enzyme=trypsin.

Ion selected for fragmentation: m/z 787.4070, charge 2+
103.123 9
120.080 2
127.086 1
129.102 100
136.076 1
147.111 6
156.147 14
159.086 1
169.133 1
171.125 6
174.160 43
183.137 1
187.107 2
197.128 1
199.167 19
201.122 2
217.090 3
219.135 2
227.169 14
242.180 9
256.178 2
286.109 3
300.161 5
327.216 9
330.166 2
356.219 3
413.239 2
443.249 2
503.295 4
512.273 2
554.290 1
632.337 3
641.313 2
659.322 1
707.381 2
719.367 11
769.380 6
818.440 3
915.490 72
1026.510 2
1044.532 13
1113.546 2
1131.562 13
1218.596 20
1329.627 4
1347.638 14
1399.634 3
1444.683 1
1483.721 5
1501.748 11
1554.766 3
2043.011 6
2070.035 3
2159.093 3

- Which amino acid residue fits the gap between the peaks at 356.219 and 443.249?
  The peaks are 87.030 apart, matching serine (S) with residue mass 87.032.

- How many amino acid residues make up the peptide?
  Its length is 14 residues.

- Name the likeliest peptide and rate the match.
  LLESSEPVSESLQR (prob. 99%)

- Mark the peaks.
  503.30 y4+
632.34 y5+
719.37 y6+
818.44 y7+
915.49 y8+
1044.53 y9+
1131.56 y10+
1218.60 y11+
1347.64 y12+
356.22 b3+
443.25 b4+
659.32 b6+
1113.55 y10-H2O+
1329.63 y12-H2O+
512.27 b5-H2O+
641.31 b6-H2O+
330.17 internal-LES

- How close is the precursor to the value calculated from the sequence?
  The error is 0.0 ppm relative to the theoretical m/z of 787.4070.

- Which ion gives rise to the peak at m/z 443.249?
  The signal at m/z 443.249 corresponds to b4+, namely the first 4 residues (LLES), charge 1+.